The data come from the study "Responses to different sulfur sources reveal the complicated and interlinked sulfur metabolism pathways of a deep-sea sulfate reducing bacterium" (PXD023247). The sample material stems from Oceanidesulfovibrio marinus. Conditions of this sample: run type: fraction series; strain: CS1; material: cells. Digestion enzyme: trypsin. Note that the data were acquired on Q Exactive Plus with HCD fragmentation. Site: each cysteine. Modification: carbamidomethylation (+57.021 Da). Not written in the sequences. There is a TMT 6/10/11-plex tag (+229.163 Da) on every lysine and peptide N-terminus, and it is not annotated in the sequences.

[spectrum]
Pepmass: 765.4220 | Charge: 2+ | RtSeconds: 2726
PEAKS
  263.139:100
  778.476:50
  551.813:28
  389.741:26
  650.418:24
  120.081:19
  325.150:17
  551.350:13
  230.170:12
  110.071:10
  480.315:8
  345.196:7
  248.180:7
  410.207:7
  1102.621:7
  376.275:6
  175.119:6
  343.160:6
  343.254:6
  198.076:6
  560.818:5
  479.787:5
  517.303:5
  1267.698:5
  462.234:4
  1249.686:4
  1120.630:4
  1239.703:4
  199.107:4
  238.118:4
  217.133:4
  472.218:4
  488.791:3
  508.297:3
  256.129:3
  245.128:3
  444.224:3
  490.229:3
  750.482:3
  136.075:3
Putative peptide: IHAVQPTGSFPF [99%]
Modified residues: only the fixed ones; Error: +3.5 ppm; Peptide ends: one end was not made by the enzyme; Order not shown by the fragments: P6-T7, P11-F12
Annotated peaks: 263.14 is y_2, 778.48 is b_5, 551.81 is b_9-H2O^2+, 650.42 is b_4, 120.08 is immonium F, 551.35 is b_3, 230.17 is tag ion, 110.07 is immonium H, 480.32 is b_2, 410.21 is y_3, 1102.62 is b_9-H2O, 343.16 is PTGS internal, 343.25 is b_1, 560.82 is b_9^2+, 479.79 is b_7-H2O^2+, 517.30 is b_8^2+, 1267.70 is b_10, 1249.69 is b_10-H2O, 1120.63 is b_9, 1239.70 is a_10, 199.11 is PT internal, 238.12 is PTG-H2O internal, 488.79 is b_7^2+, 508.30 is b_8-H2O^2+, 256.13 is PTG internal, 245.13 is y_2-H2O, 490.23 is PTGSF internal, 750.48 is a_5